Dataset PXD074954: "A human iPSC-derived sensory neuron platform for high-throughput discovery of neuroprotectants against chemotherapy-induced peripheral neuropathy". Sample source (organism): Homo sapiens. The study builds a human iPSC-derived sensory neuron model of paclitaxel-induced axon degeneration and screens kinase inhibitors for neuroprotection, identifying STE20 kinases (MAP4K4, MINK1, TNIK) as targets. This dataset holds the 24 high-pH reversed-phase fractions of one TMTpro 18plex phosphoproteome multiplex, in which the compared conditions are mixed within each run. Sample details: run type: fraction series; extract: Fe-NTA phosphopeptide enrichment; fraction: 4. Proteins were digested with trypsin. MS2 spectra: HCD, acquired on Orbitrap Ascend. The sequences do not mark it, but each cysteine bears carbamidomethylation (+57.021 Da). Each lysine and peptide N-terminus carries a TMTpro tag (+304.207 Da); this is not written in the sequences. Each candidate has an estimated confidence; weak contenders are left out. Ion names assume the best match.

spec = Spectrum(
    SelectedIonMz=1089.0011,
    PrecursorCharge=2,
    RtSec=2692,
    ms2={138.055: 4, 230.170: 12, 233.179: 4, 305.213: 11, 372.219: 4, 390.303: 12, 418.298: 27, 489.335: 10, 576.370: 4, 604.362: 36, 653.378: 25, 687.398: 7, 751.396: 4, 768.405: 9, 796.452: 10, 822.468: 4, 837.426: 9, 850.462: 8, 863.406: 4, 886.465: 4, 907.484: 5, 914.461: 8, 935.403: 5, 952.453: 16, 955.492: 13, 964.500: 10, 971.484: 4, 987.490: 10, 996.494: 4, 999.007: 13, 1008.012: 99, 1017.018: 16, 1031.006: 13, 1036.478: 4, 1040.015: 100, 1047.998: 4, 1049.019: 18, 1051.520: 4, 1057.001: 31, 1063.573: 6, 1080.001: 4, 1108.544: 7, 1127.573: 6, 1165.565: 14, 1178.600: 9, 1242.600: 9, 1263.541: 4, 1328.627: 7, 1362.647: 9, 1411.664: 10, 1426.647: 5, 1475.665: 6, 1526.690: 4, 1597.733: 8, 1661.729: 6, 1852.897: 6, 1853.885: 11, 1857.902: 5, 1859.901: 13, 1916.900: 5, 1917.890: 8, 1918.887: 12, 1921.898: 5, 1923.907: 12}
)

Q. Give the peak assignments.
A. y3 653.378, y4 768.405, y5 935.403, y9 1263.541, b1 418.298, b2 489.335, b3 604.362, b4 751.396, b5 914.461, b6 971.484, b8 1127.573, b9 1242.600, b13++ 1036.478, y5-H3PO4 837.426, y6-H3PO4 952.453, y7-H3PO4 1051.520, y8-H3PO4 1108.544, y9-H3PO4 1165.565, y10-H3PO4 1328.627, y11-H3PO4 1475.665, y13-H3PO4 1661.729, b4-CH4SO 687.398, b5-CH4SO 850.462, b6-CH4SO 907.484, b7-CH4SO 964.500, b8-CH4SO 1063.573, b9-CH4SO 1178.600, b11-H3PO4 1426.647, b13-H3PO4++ 987.490, a1 390.303, a3 576.370, a5 886.465, parent-H3PO4++ 1040.015, parent-CH4SO++ 1057.001, parent-H2O++ 1080.001, intact tag 305.213

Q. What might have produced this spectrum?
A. LADM[Oxidation]YGGVDS[Phospho]DKDS 99%